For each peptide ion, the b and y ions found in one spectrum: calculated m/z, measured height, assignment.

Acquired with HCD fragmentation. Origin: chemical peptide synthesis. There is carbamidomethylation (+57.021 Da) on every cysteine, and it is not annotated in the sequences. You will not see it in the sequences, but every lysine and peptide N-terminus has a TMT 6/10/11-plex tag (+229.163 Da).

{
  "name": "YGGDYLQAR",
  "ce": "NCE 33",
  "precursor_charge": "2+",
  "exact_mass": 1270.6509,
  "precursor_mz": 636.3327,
  "productMz": [175.119,246.156,374.215,393.234,487.299,507.276,622.303,650.362,785.367,822.410,879.432,898.451,1026.509,1097.547],
  "I": [46,5,3,18,3,4,100,88,52,5,31,32,17,12],
  "label": ["y1","y2","y3","b1","y4","b3","b4","y5","b5","y7","y8","b6","b7","b8"]
}

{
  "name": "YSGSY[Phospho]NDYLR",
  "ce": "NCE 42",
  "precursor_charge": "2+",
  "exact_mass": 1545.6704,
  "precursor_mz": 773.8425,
  "productMz": [175.119,288.203,393.234,451.266,480.266,537.287,566.293,624.319,680.336,867.349,981.392,1010.398,1067.419,1096.419,1154.451,1259.482],
  "I": [100,17,39,93,19,17,6,23,4,6,7,2,6,26,8,2],
  "label": ["y1","y2","b1","y3","b2","b3","y4","b4","y5","b5","b6","y7","y8","b7","y9","b8"]
}

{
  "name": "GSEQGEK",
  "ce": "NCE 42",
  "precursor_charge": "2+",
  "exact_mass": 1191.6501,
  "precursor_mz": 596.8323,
  "productMz": [287.192,374.224,376.276,503.266,562.340,631.325,688.346,690.398,817.389],
  "I": [36,30,100,93,68,25,30,47,48],
  "label": ["b1","b2","y1","b3","y3","b4","b5","y4","b6"]
}

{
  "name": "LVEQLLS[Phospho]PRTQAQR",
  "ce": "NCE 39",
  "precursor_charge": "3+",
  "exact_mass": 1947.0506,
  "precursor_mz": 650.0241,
  "productMz": [175.119,303.178,343.254,374.215,380.215,428.741,442.323,502.273,571.365,603.321,699.424,812.508,925.592],
  "I": [29,2,16,3,1,100,13,2,21,12,26,12,2],
  "label": ["y1","y2","b1","y3","y6++","y7++","b2","y4","b3","y5","b4","b5","b6"]
}

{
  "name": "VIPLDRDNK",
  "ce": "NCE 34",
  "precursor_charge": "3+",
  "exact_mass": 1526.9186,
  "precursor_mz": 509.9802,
  "productMz": [303.176,329.239,376.276,381.227,438.740,442.323,462.297,490.319,519.811,539.375,543.809,576.832,600.351,605.346,652.460,767.486,1086.610],
  "I": [1,42,18,100,4,86,13,32,27,2,39,6,32,22,10,21,3],
  "label": ["y3++","b1","y1","y4++","y5++","b2","b6++","y2","b7++","b3","y7++","b8++","y8++","y3","b4","b5","y7"]
}